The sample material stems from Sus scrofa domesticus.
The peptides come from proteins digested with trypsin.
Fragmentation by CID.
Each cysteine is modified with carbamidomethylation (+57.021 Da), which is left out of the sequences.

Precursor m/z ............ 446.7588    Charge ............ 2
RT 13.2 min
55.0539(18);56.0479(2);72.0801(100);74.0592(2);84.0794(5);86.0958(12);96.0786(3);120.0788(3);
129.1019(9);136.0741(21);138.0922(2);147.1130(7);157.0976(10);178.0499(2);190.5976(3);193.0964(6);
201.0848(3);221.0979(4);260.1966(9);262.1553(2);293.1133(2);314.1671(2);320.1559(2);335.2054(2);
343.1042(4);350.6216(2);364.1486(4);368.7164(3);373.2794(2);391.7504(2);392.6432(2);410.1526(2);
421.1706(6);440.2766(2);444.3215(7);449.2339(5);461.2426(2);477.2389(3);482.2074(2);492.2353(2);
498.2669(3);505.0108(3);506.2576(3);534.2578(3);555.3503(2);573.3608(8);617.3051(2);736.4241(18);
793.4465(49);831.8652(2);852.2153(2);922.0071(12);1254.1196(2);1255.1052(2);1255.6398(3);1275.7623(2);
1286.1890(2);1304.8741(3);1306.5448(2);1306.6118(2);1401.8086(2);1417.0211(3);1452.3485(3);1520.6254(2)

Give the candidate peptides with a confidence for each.
VGYEAILK, almost certain, 99%

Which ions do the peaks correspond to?
imm(V) at 72.0801, imm(L/I) at 86.0958, a2 at 129.1019, imm(Y) at 136.0741, y1 at 147.1130, b2 at 157.0976, y2 at 260.1966, internal YE at 293.1133, internal YEA at 364.1486, y6^2 at 368.7164, y3 at 373.2794, internal GYEA at 421.1706, y4 at 444.3215, y5-18 at 555.3503, y5 at 573.3608, y6 at 736.4241, y7 at 793.4465

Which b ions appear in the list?
b2.

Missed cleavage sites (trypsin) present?
None were missed.

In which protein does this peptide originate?
G protein-coupled receptor class C group 5 member C (GPRC5C, A0A287BM30), residues 368 to 375; it is shared, with other genes numbering 24.